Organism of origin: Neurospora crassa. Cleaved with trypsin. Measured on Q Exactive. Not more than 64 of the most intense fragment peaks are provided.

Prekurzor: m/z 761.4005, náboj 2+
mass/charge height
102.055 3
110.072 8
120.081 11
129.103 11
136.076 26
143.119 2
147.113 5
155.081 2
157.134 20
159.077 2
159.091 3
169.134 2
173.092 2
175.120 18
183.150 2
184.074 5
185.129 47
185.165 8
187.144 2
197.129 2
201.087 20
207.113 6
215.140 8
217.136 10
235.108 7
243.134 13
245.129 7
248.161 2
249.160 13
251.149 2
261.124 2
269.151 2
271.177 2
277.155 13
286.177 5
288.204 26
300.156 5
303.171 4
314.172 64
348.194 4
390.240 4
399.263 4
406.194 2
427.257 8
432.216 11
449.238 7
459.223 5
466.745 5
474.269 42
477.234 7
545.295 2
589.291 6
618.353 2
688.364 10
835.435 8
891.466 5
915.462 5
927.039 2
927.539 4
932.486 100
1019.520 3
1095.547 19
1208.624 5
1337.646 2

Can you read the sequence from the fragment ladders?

Precursor m/z = 761.4005, charge = 2+, neutral mass = 1520.786 Da.

y series, C-terminal end first, starting from the mass of water plus a proton (19.018):
y1 175.120: +156.102 = R
y2 288.204: +113.084 = L/I
y ion 474.269: +186.065 = a gap, perhaps W, or A + D, or E + G
y ion 589.291: +115.022 = D
y ion 688.364: +99.073 = V
y ion 835.435: +147.071 = F
y ion 932.486: +97.051 = P
y ion 1095.547: +163.061 = Y
y ion 1208.624: +113.077 = L/I
Final y -> MH+: 313.17 = a gap, not read here

b ions in order from the N-terminus, measured from a proton (1.007):
b2 185.129: +184.122 = a gap, perhaps A + L/I
b3 314.172: +129.043 = E
b4 427.257: +113.085 = L/I

So far the sequence reads [184.122]ELYPFVD[186.065]LR, with masses in place of the unread parts. Any L could be I.

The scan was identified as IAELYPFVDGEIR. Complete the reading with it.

Gap 184.122 -> IA (184.121)
Gap 186.065 -> GE (186.064)
Total: 1520.787 Da calculated, 1520.786 Da from the precursor.

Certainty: 0.99
Annotated peaks: 932.49: y8; 314.17: b3; 185.13: b2; 474.27: y4; 288.20: y2; 136.08: imm Y; 201.09: internal AE; 157.13: a2; 1095.55: y9; 175.12: y1; 249.16: internal LY-CO; 243.13: internal EL; 277.16: internal LY; 120.08: imm F; 217.14: internal PF-CO; 688.36: y6; 835.44: y7; 427.26: b4; 215.14: internal EL-CO; 477.23: internal AELY; 245.13: internal PF; 589.29: y5; 286.18: a3; 915.46: y8-NH3; 466.75: y8++; 1208.62: y10; 300.16: internal GEI; 459.22: internal PFVD; 399.26: a4; 102.06: imm E; 271.18: y2-NH3; 261.12: internal YP; 173.09: internal AE-CO